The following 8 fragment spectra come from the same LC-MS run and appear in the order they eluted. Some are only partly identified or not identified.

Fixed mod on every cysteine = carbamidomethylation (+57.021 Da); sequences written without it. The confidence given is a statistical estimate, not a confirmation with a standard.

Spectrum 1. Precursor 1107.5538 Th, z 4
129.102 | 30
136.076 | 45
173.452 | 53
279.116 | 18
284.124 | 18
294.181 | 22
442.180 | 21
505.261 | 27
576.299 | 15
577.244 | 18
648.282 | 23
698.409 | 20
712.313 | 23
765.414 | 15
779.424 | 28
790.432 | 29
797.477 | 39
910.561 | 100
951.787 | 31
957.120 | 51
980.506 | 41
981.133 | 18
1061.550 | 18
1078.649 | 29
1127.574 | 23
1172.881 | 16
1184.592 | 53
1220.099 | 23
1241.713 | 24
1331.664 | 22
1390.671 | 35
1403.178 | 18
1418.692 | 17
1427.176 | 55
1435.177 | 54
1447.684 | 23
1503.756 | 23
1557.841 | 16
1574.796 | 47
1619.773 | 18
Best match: VKVELEVLPAYMNAPDAM(ox)ADDAIEIHPGTPNVYFTNHISK picked at isotope +1 (75%) or VKVELEVLPAYMNAP(ox)DAMADDAIEIHPGTPNVYFTNHISK picked at isotope +1 (10%)
Organism: Sulfurospirillum multivorans
Observed mass: 4426.186 Da (M+1 peak)
Ion assignments (best match):
129.102 | 30 [y1-H2O]
136.076 | 45 [Y immonium]
173.452 | 53 [?]
279.116 | 18 [?]
284.124 | 18 [int(APD)]
294.181 | 22 [?]
442.180 | 21 [?]
505.261 | 27 [y8++]
576.299 | 15 [?]
577.244 | 18 [int(PAYMN)]
648.282 | 23 [int(PAYMNA)]
698.409 | 20 [b6]
712.313 | 23 [?]
765.414 | 15 [?]
779.424 | 28 [b14++]
790.432 | 29 [?]
797.477 | 39 [b7]
910.561 | 100 [b8]
951.787 | 31 [?]
957.120 | 51 [y26+++]
980.506 | 41 [?]
981.133 | 18 [?]
1061.550 | 18 [?]
1078.649 | 29 [b10]
1127.574 | 23 [?]
1172.881 | 16 [y32+++]
1184.592 | 53 [y21++]
1220.099 | 23 [y22++]
1241.713 | 24 [b11]
1331.664 | 22 [?]
1390.671 | 35 [?]
1403.178 | 18 [y26-CH4SO++]
1418.692 | 17 [?]
1427.176 | 55 [?]
1435.177 | 54 [y26++]
1447.684 | 23 [?]
1503.756 | 23 [?]
1557.841 | 16 [b14]
1574.796 | 47 [y14]
1619.773 | 18 [?]

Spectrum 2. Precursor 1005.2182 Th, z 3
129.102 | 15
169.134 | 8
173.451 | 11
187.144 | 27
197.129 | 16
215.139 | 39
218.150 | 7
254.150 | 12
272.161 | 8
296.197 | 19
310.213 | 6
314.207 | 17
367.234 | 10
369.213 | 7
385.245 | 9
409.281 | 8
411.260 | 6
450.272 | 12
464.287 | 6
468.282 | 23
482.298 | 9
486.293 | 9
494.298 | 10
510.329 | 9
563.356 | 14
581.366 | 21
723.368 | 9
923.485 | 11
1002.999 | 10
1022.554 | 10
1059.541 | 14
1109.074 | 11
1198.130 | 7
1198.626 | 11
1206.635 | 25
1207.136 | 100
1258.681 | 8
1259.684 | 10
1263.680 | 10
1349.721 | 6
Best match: TLVATLPVVLN(deam)AMSGEGVHVVTVNDYLAK picked at isotope +2 (80%) or TLVATLPVVLNAMSGEGVHVVTVNDYLAK picked at isotope +3 (10%)
Organism: Sulfurospirillum multivorans
Observed mass: 3012.633 Da (M+2 peak)
Ion assignments (best match):
129.102 | 15 [y1-H2O]
169.134 | 8 [?]
173.451 | 11 [?]
187.144 | 27 [a2]
197.129 | 16 [b2-H2O]
215.139 | 39 [b2]
218.150 | 7 [y2]
254.150 | 12 [int(VAT-H2O)]
272.161 | 8 [int(VAT)]
296.197 | 19 [b3-H2O]
310.213 | 6 [int(LPV)]
314.207 | 17 [b3]
367.234 | 10 [b4-H2O]
369.213 | 7 [?]
385.245 | 9 [b4]
409.281 | 8 [int(LPVV)]
411.260 | 6 [int(TLPV)]
450.272 | 12 [?]
464.287 | 6 [?]
468.282 | 23 [b5-H2O]
482.298 | 9 [?]
486.293 | 9 [b5]
494.298 | 10 [y4]
510.329 | 9 [?]
563.356 | 14 [?]
581.366 | 21 [b6-H2O]
723.368 | 9 [y6]
923.485 | 11 [y8]
1002.999 | 10 [y19++]
1022.554 | 10 [y9]
1059.541 | 14 [y20++]
1109.074 | 11 [y21++]
1198.130 | 7 [y23-H2O++]
1198.626 | 11 [y23-NH3++]
1206.635 | 25 [?]
1207.136 | 100 [y23++]
1258.681 | 8 [y11]
1259.684 | 10 [y11 13C]
1263.680 | 10 [y24++]
1349.721 | 6 [y26++]

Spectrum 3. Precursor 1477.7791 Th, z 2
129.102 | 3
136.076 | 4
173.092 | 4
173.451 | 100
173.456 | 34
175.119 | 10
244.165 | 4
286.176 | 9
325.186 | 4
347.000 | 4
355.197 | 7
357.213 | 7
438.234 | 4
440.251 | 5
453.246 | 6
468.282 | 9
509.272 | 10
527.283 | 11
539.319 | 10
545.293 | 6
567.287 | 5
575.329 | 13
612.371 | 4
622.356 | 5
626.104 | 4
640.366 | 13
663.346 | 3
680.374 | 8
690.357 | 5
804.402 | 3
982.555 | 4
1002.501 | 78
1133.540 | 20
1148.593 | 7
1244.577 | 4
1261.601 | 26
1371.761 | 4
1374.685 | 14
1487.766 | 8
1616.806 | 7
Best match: TALATSLPNLQNIELIQMPTNDTWIR picked at isotope +1 (99%)
Calculated mass: 2952.5379 Da
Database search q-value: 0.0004
Organism: Sulfurospirillum multivorans
Observed mass: 2953.544 Da (M+1 peak)
Stretches of unproven order: T1-A2, T5-S6, P8-L10, Q11-I13, P19-T20, T23-I25
Ion assignments:
129.102 | 3 [?]
136.076 | 4 [?]
173.092 | 4 [b2]
173.451 | 100 [?]
173.456 | 34 [?]
175.119 | 10 [y1]
244.165 | 4 [?]
286.176 | 9 [b3]
325.186 | 4 [int(LPN)]
347.000 | 4 [?]
355.197 | 7 [?]
357.213 | 7 [b4]
438.234 | 4 [?]
440.251 | 5 [b5-H2O]
453.246 | 6 [int(PNLQ)]
468.282 | 9 [?]
509.272 | 10 [?]
527.283 | 11 [b6-H2O]
539.319 | 10 [?]
545.293 | 6 [b6]
567.287 | 5 [int(PNLQN)]
575.329 | 13 [y4]
612.371 | 4 [?]
622.356 | 5 [?]
626.104 | 4 [?]
640.366 | 13 [b7-H2O]
663.346 | 3 [?]
680.374 | 8 [int(PNLQNI)]
690.357 | 5 [y5]
804.402 | 3 [y6]
982.555 | 4 [b10]
1002.501 | 78 [y8]
1133.540 | 20 [y9]
1148.593 | 7 [y19++]
1244.577 | 4 [y10-NH3]
1261.601 | 26 [y10]
1371.761 | 4 [?]
1374.685 | 14 [y11]
1487.766 | 8 [y12]
1616.806 | 7 [y13]

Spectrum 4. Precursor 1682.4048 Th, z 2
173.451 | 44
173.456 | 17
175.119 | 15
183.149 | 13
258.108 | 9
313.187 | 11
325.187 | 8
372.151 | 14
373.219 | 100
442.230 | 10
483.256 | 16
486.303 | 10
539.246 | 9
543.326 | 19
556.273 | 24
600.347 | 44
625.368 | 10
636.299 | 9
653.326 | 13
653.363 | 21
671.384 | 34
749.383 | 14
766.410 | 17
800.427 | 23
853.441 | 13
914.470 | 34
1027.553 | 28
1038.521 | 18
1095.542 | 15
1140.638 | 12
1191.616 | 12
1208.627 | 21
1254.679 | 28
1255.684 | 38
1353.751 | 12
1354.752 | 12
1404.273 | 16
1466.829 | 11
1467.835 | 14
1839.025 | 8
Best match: ALQENPISGQGLPAFGTNVLVNILNEAGGLPTR picked at isotope +3 (95%)
Calculated mass: 3359.7838 Da
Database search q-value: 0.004
Observed mass: 3362.795 Da (M+3 peak)
Stretches of unproven order: A1-Q3, G9-Q10, P13-V19, P31-T32
Ion assignments:
173.451 | 44 [?]
173.456 | 17 [?]
175.119 | 15 [y1]
183.149 | 13 [?]
258.108 | 9 [int(QE)]
313.187 | 11 [b3]
325.187 | 8 [int(NPI)]
372.151 | 14 [int(QEN)]
373.219 | 100 [y3]
442.230 | 10 [b4]
483.256 | 16 [int(PISGQ)]
486.303 | 10 [y4]
539.246 | 9 [b5-NH3]
543.326 | 19 [y5]
556.273 | 24 [b5]
600.347 | 44 [y6]
625.368 | 10 [?]
636.299 | 9 [b6-NH3]
653.326 | 13 [b6]
653.363 | 21 [?]
671.384 | 34 [y7]
749.383 | 14 [b7-NH3]
766.410 | 17 [b7]
800.427 | 23 [y8]
853.441 | 13 [b8]
914.470 | 34 [y9]
1027.553 | 28 [y10]
1038.521 | 18 [b10]
1095.542 | 15 [b11]
1140.638 | 12 [y11]
1191.616 | 12 [?]
1208.627 | 21 [b12]
1254.679 | 28 [y12]
1255.684 | 38 [y12 13C]
1353.751 | 12 [y13]
1354.752 | 12 [y27++]
1404.273 | 16 [?]
1466.829 | 11 [y14]
1467.835 | 14 [y14 13C]
1839.025 | 8 [?]

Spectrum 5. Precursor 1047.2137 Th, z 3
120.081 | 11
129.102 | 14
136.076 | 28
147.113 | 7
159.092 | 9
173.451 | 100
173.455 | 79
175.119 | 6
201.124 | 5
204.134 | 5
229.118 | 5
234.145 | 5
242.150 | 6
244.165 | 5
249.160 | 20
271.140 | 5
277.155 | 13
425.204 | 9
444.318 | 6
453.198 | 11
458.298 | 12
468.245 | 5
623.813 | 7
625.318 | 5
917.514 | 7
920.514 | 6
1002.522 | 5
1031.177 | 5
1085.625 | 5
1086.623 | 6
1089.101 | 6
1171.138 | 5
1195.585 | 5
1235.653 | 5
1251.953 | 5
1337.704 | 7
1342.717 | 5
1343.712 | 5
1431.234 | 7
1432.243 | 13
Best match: YLTSGFEYETIWALGAHLGIQDLDLIAK picked at isotope +2 (60%)
Observed mass: 3138.619 Da (M+2 peak)
Ion assignments:
120.081 | 11 [F immonium]
129.102 | 14 [y1-H2O]
136.076 | 28 [Y immonium]
147.113 | 7 [y1]
159.092 | 9 [W immonium]
173.451 | 100 [?]
173.455 | 79 [?]
175.119 | 6 [?]
201.124 | 5 [y2-NH3]
204.134 | 5 [?]
229.118 | 5 [?]
234.145 | 5 [?]
242.150 | 6 [int(ALG)]
244.165 | 5 [?]
249.160 | 20 [a2]
271.140 | 5 [?]
277.155 | 13 [b2]
425.204 | 9 [?]
444.318 | 6 [y4]
453.198 | 11 [?]
458.298 | 12 [?]
468.245 | 5 [?]
623.813 | 7 [?]
625.318 | 5 [?]
917.514 | 7 [y17++]
920.514 | 6 [?]
1002.522 | 5 [?]
1031.177 | 5 [?]
1085.625 | 5 [y10]
1086.623 | 6 [y10 13C]
1089.101 | 6 [y20++]
1171.138 | 5 [?]
1195.585 | 5 [?]
1235.653 | 5 [?]
1251.953 | 5 [?]
1337.704 | 7 [?]
1342.717 | 5 [?]
1343.712 | 5 [?]
1431.234 | 7 [y26++]
1432.243 | 13 [?]

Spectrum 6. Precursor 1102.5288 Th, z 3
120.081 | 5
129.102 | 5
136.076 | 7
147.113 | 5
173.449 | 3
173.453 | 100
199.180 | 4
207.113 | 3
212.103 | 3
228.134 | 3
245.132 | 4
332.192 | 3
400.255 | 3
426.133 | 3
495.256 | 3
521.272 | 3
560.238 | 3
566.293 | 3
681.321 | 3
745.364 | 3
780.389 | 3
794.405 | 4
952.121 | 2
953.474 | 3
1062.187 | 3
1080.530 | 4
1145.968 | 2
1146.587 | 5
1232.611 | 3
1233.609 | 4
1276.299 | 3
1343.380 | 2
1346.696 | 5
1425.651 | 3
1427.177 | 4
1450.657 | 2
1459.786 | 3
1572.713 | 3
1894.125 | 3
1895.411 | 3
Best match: MLFNTIEGIEDDAIVAFDTETNALDAYNAK picked at isotope +1 (85%)
Calculated mass: 3303.5493 Da
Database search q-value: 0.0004
Organism: Sulfurospirillum multivorans
Observed mass: 3304.565 Da (M+1 peak)
Stretches of unproven order: M1-L2, F3-A16, D18-E20, T21-A23, N28-A29
Ion assignments:
120.081 | 5 [F immonium]
129.102 | 5 [y1-H2O]
136.076 | 7 [Y immonium]
147.113 | 5 [y1]
173.449 | 3 [?]
173.453 | 100 [?]
199.180 | 4 [?]
207.113 | 3 [?]
212.103 | 3 [?]
228.134 | 3 [?]
245.132 | 4 [b2]
332.192 | 3 [y3]
400.255 | 3 [?]
426.133 | 3 [?]
495.256 | 3 [y4]
521.272 | 3 [?]
560.238 | 3 [?]
566.293 | 3 [y5]
681.321 | 3 [y6]
745.364 | 3 [?]
780.389 | 3 [?]
794.405 | 4 [y7]
952.121 | 2 [?]
953.474 | 3 [?]
1062.187 | 3 [?]
1080.530 | 4 [y10]
1145.968 | 2 [?]
1146.587 | 5 [?]
1232.611 | 3 [?]
1233.609 | 4 [?]
1276.299 | 3 [?]
1343.380 | 2 [?]
1346.696 | 5 [?]
1425.651 | 3 [y13]
1427.177 | 4 [?]
1450.657 | 2 [?]
1459.786 | 3 [?]
1572.713 | 3 [y14]
1894.125 | 3 [?]
1895.411 | 3 [?]

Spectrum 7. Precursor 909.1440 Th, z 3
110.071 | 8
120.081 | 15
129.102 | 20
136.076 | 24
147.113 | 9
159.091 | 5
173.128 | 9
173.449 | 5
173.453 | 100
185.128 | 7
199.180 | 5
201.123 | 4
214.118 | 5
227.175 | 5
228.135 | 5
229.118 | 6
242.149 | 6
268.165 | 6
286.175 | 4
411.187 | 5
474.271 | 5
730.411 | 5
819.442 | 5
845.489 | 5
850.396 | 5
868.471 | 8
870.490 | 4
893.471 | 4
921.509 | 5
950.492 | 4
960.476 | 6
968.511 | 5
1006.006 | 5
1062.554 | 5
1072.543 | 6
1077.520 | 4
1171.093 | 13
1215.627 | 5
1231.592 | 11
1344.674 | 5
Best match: IATVSEINAETDFVAKNEGFINLTK picked at isotope +1 (90%)
Calculated mass: 2723.4018 Da
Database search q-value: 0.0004
Organism: Sulfurospirillum multivorans
Observed mass: 2724.410 Da (M+1 peak)
Stretches of unproven order: I1-A2, V4-E6, N8-N17, E18-T24
Ion assignments:
110.071 | 8 [?]
120.081 | 15 [F immonium]
129.102 | 20 [y1-H2O]
136.076 | 24 [?]
147.113 | 9 [y1]
159.091 | 5 [?]
173.128 | 9 [?]
173.449 | 5 [?]
173.453 | 100 [?]
185.128 | 7 [b2]
199.180 | 5 [?]
201.123 | 4 [?]
214.118 | 5 [?]
227.175 | 5 [?]
228.135 | 5 [?]
229.118 | 6 [?]
242.149 | 6 [?]
268.165 | 6 [b3-H2O]
286.175 | 4 [b3]
411.187 | 5 [?]
474.271 | 5 [?]
730.411 | 5 [?]
819.442 | 5 [?]
845.489 | 5 [?]
850.396 | 5 [?]
868.471 | 8 [?]
870.490 | 4 [?]
893.471 | 4 [?]
921.509 | 5 [y8]
950.492 | 4 [?]
960.476 | 6 [?]
968.511 | 5 [?]
1006.006 | 5 [y18++]
1062.554 | 5 [y19++]
1072.543 | 6 [?]
1077.520 | 4 [?]
1171.093 | 13 [?]
1215.627 | 5 [?]
1231.592 | 11 [?]
1344.674 | 5 [?]

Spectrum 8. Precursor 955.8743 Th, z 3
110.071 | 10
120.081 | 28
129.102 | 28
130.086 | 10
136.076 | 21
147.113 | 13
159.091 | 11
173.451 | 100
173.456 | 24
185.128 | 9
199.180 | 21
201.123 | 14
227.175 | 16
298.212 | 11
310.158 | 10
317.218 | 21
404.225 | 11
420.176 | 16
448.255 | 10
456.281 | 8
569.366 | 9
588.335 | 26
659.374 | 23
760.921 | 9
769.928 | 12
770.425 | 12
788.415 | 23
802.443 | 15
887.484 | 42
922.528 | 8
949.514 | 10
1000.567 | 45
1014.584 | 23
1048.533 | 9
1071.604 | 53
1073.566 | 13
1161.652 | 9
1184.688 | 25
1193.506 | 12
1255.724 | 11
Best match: ELKVDIIAGNIATAEAALALVEAGVDGIK picked at isotope +1 (90%)
Calculated mass: 2863.5906 Da
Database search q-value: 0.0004
Organism: Sulfurospirillum multivorans
Observed mass: 2864.601 Da (M+1 peak)
Stretches of unproven order: E1-E15, G24-D26, G27-I28
Ion assignments:
110.071 | 10 [?]
120.081 | 28 [?]
129.102 | 28 [y1-H2O]
130.086 | 10 [y1-NH3]
136.076 | 21 [?]
147.113 | 13 [y1]
159.091 | 11 [?]
173.451 | 100 [?]
173.456 | 24 [?]
185.128 | 9 [int(IA)]
199.180 | 21 [int(II-CO)]
201.123 | 14 [?]
227.175 | 16 [int(II)]
298.212 | 11 [int(IIA)]
310.158 | 10 [?]
317.218 | 21 [y3]
404.225 | 11 [?]
420.176 | 16 [?]
448.255 | 10 [?]
456.281 | 8 [int(LKVD)]
569.366 | 9 [?]
588.335 | 26 [y6]
659.374 | 23 [y7]
760.921 | 9 [b15-H2O++]
769.928 | 12 [b15++]
770.425 | 12 [b15++ 13C]
788.415 | 23 [y8]
802.443 | 15 [?]
887.484 | 42 [y9]
922.528 | 8 [b9-NH3]
949.514 | 10 [?]
1000.567 | 45 [y10]
1014.584 | 23 [?]
1048.533 | 9 [?]
1071.604 | 53 [y11]
1073.566 | 13 [?]
1161.652 | 9 [?]
1184.688 | 25 [y12]
1193.506 | 12 [?]
1255.724 | 11 [y13]

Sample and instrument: Organisms in this study: Sulfurospirillum multivorans and Sulfurospirillum cavolei NBRC 109482. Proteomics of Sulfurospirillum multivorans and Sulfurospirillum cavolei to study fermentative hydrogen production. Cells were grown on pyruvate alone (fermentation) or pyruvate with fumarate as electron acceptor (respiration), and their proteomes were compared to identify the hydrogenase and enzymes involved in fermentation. The sample: material: cells; extract: crude extract, short SDS gel cleanup. The enzyme used for digestion was trypsin. MS instrument: Orbitrap Fusion | fragmentation: HCD.